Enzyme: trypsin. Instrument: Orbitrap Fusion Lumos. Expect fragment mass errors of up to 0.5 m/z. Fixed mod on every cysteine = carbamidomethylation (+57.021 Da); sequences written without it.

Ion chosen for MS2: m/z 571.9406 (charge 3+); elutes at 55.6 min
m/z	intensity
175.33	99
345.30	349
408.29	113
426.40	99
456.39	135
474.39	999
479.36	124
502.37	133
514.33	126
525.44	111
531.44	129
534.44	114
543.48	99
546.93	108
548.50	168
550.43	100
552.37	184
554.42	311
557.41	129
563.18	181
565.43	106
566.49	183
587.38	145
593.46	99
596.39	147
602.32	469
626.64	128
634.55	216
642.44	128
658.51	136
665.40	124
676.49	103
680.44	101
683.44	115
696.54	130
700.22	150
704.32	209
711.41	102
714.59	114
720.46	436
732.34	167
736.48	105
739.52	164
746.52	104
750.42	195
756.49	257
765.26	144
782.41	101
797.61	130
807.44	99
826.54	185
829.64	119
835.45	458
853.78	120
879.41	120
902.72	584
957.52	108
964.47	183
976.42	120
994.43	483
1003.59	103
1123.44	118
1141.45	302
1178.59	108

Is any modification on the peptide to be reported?
No.

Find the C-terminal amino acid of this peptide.
That is arginine (R).

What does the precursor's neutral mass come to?
First m/z − 1.00728, then × 3: 1712.800 Da.

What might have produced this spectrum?
1) GKDQGTYEDFVEGLR | 99%

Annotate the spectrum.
[(345.30, "y3"), (474.39, "y4"), (587.38, "b6"), (676.49, "b12-H2O^2"), (720.46, "y6"), (732.34, "b7-H2O"), (750.42, "b7"), (835.45, "y7"), (879.41, "b8"), (964.47, "y8"), (976.42, "b9-H2O"), (994.43, "b9"), (1141.45, "b10")]

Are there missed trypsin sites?
The sequence shows 1: after K2.